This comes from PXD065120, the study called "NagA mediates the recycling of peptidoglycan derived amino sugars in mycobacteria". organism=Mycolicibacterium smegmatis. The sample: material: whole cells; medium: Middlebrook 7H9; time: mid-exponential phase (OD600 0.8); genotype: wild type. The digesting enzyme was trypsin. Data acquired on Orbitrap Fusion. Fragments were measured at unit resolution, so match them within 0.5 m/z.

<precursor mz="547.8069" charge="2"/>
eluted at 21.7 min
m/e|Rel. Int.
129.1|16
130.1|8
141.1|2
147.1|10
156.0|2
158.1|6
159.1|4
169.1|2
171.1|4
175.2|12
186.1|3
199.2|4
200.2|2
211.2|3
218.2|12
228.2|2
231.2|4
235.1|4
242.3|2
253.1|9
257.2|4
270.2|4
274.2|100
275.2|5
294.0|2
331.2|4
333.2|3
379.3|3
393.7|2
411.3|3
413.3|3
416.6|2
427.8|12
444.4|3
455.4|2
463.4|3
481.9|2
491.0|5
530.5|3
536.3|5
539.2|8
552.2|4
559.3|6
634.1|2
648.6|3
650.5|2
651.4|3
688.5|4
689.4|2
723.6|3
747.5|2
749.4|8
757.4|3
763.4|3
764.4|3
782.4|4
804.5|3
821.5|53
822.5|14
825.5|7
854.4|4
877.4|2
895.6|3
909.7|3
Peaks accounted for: 158.1 is y1-NH3+; 175.2 is y1+; 242.3 is a2+; 253.1 is b2-NH3+; 257.2 is y2-NH3+; 270.2 is b2+; 274.2 is y2+; 379.3 is a3+; 536.3 is b4+; 559.3 is y5+; 804.5 is b7-NH3+; 821.5 is b7+; 822.5 is b7+ isotope; 825.5 is y7+
Proposed peptides: {"LRHEGIDVR": "confident, 99%"}
Monoisotopic mass: 1093.5992 Da
Mass error: +0.0 ppm
Explained intensity: 53%
Bonds covered: 4 of 8
Protein's organism: Mycolicibacterium smegmatis
Residues the ladder does not order: L1-R2, H3-E4, G5-D7